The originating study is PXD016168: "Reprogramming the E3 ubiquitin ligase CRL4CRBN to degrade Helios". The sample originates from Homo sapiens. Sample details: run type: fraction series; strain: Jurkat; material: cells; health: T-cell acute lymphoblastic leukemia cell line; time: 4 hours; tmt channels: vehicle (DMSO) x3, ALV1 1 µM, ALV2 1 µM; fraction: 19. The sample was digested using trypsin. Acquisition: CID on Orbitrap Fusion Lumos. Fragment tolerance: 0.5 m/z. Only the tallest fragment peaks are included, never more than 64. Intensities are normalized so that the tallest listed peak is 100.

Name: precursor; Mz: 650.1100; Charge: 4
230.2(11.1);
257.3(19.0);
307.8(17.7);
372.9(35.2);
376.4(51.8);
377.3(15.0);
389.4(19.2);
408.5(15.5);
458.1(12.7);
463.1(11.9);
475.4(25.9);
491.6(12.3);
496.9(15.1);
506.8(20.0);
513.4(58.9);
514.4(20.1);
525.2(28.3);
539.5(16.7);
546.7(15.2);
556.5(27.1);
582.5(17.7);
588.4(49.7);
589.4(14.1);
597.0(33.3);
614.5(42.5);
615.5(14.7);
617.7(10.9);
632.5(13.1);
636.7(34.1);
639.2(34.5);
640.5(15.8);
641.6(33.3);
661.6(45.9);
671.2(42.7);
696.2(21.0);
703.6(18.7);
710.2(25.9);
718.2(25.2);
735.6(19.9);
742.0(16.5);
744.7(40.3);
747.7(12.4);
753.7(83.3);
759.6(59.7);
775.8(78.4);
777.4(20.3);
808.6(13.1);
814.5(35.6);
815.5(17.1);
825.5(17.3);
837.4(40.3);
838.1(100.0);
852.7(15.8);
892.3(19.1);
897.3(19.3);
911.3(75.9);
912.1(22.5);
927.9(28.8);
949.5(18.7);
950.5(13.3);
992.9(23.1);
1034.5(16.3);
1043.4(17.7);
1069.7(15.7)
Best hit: [TMT6plex]-AK[TMT6plex]PNLEC[Carbamidomethyl]FSPAFYTHK[TMT6plex] (near certain, 99%)
Elemental formula: C112[13C]12H188N25[15N]3O30S
Intensity explained: 38%
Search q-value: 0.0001
Species: Homo sapiens
Precursor neutral mass: 2596.411 Da
Peak labels:
- 376.4: y1
- 513.4: y2
- 257.3: y2++
- 614.5: y3
- 307.8: y3++
- 777.4: y4
- 389.4: y4++
- 463.1: y5++
- 808.6: y11++
- 539.5: y11+++
- 556.5: b6++
- 636.7: b7++
- 710.2: b8++
- 753.7: b9++
- 837.4: b11++
- 911.3: b12++
- 992.9: b13++
- 1043.4: b14++
- 640.5: b2-H2O
- 852.7: b4-NH3
- 377.3: y1 isotope
- 514.4: y2 isotope
- 615.5: y3 isotope